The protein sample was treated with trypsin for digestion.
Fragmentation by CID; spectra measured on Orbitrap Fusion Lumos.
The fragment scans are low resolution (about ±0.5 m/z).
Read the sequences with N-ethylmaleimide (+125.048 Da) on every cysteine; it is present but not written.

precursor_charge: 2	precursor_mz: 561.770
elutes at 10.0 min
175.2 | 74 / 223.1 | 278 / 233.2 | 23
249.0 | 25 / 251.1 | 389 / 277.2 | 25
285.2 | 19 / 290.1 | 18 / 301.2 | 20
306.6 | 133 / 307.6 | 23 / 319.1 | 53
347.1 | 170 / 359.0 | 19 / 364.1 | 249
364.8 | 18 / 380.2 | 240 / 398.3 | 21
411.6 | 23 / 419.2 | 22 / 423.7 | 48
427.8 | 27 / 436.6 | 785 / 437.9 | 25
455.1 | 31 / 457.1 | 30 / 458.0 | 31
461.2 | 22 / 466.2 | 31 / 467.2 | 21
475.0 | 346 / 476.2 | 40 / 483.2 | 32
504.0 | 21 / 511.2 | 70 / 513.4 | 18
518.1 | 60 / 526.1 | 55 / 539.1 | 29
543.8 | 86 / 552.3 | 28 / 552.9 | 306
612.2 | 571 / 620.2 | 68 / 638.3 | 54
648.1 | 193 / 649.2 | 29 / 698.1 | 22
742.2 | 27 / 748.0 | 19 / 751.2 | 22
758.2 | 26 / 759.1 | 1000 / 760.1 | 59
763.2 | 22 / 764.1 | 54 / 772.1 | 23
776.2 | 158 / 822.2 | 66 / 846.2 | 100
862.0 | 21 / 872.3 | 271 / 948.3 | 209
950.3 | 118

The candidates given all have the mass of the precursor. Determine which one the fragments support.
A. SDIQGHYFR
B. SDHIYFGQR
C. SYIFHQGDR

Option C, SYIFHQGDR.

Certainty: very high, 99%
Assigned peaks: 175.2 [y1]; 223.1 [a2]; 251.1 [b2]; 290.1 [y2]; 306.6 [y5(2+)]; 347.1 [y3]; 364.1 [b3]; 380.2 [y6(2+)]; 436.6 [y7(2+)]; 457.1 [y4-H2O]; 458.0 [y4-NH3]; 475.0 [y4]; 476.2 [y4 M+1]; 483.2 [a4]; 511.2 [b4]; 552.9 [parent-H2O(2+)]; 612.2 [y5]; 648.1 [b5]; 649.2 [b5 M+1]; 742.2 [y6-NH3]; 758.2 [b6-H2O]; 759.1 [y6]; 760.1 [y6 M+1]; 776.2 [b6]; 872.3 [y7]; 948.3 [b8]